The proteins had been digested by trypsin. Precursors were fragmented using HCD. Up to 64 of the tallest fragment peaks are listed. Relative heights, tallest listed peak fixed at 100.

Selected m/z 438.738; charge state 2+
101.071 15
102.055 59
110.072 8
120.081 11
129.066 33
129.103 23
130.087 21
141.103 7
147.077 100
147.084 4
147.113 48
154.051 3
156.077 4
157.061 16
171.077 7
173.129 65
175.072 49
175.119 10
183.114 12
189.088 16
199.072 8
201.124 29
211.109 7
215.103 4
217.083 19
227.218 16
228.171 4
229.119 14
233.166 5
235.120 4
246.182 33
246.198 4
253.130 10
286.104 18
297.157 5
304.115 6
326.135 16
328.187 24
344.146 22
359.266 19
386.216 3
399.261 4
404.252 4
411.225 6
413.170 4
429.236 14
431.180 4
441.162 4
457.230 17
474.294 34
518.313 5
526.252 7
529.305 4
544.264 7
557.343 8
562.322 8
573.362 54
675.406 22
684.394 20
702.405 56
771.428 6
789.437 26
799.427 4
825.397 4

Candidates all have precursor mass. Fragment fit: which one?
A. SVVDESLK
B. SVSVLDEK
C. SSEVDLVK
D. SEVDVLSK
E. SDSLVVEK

Choice C, SSEVDLVK.

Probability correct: 0.99
Fragment matches: y1 +K at 147.113, y2 +V at 246.182, y3 +L at 359.266, y4 +D at 474.294, y5 +V at 573.362, y6 +E at 702.405, y7 +S at 789.437, b2 +SS at 175.072, b3 +E at 304.115, y1-18 at 129.103, y1-17 at 130.087, y2-18 at 228.171, y6-18 at 684.394, y7-18 at 771.428, y7-18^2+ at 386.216, b2-18 at 157.061, b3-18 at 286.104, a2 at 147.077, internal SE-28 at 189.088, internal SE-18 at 199.072, internal EV-28 at 201.124, internal EV-18 at 211.109, internal VD at 215.103, internal SE at 217.083, internal EV at 229.119, internal EVD-18 at 326.135, internal VDL at 328.187, internal EVD at 344.146, internal SEVD at 431.180, internal EVDL at 457.230, E immonium at 102.055